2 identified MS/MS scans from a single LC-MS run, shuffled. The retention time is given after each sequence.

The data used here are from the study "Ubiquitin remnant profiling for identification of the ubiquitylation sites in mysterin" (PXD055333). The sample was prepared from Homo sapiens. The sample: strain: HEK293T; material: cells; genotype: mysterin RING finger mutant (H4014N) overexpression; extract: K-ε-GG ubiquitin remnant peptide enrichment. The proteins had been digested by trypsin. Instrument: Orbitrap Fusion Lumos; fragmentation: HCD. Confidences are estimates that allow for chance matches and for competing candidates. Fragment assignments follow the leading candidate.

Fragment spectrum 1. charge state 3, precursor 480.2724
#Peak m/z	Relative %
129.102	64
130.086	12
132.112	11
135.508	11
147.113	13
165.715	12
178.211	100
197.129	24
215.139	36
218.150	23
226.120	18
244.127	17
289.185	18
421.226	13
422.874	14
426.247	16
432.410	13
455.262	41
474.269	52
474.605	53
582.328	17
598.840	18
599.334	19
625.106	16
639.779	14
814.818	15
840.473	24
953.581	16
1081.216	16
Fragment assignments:
| m/z | ion |
|---|---|
| 147.113 | y1 +K |
| 218.150 | y2 +A |
| 289.185 | y3 +A |
| 426.247 | y4 +H |
| 840.473 | y7 +TAK(gg) |
| 598.840 | y10++ +DKI |
| 599.334 | b5 |
| 129.102 | y1-H2O |
| 130.086 | y1-NH3 |
| 215.139 | a2 |
| 474.269 | precursor-H2O+++ |
| 474.605 | precursor-NH3+++ |
ID: ELDKITAK(gg)HAAK
Certainty: almost certain, 99%
RT: 32.5 min

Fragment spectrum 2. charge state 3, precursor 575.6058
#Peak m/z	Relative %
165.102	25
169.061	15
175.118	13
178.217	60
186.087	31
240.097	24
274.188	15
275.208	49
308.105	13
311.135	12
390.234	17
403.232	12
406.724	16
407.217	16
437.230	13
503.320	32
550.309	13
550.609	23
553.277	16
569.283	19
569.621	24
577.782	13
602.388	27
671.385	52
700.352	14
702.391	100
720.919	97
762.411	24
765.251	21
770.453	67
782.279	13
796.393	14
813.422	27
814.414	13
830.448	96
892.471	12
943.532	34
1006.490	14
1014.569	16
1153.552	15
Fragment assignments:
| m/z | ion |
|---|---|
| 175.118 | y1 +R |
| 274.188 | y2 +V |
| 403.232 | y3 +E |
| 702.391 | y5 +GK(gg) |
| 830.448 | y6 +Q |
| 943.532 | y7 +I |
| 1014.569 | y8 +A |
| 308.105 | b2 +FC(cam) |
| 782.279 | b7 |
| 813.422 | y6-NH3 |
| 406.724 | y6-H2O++ |
| 407.217 | y6-NH3++ |
| 700.352 | y12-H2O++ |
| 765.251 | b7-NH3 |
ID: FC(cam)DNSSAIQGK(gg)EVR
Certainty: almost certain, 99%
RT: 45.4 min